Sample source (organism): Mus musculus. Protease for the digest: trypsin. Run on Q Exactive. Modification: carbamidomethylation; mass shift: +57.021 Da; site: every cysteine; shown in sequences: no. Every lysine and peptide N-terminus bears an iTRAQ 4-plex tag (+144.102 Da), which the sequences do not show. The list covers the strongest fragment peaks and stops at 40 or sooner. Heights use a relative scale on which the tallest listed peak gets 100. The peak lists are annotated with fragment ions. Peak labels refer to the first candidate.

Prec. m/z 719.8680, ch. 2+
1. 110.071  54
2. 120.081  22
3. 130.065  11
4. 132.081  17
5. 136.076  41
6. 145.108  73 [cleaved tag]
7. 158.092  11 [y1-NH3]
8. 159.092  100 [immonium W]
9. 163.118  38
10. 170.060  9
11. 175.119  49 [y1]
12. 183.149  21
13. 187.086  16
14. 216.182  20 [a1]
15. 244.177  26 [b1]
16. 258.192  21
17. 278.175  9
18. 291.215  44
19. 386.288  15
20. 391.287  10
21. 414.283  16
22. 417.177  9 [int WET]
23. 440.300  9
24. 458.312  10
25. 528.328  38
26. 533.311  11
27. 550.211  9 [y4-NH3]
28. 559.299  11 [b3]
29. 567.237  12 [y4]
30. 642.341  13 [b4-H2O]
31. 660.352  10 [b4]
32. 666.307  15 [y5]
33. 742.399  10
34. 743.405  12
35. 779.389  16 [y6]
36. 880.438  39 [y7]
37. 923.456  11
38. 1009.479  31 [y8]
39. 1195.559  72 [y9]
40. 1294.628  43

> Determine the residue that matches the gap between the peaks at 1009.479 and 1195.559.
They sit 186.080 apart, and that matches tryptophan (W) (residue mass 186.079).

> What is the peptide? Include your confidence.
1) VWETIVCTMR, probability 0.99

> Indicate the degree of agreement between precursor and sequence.
The mass error is -1.1 ppm, as the calculated m/z is 719.8688.

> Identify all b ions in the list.
b1, b3 and b4.

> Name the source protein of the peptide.
AH receptor-interacting protein (Aip, O08915), residues 72 to 81.

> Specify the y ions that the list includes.
y1, y4, y5, y6, y7, y8 and y9.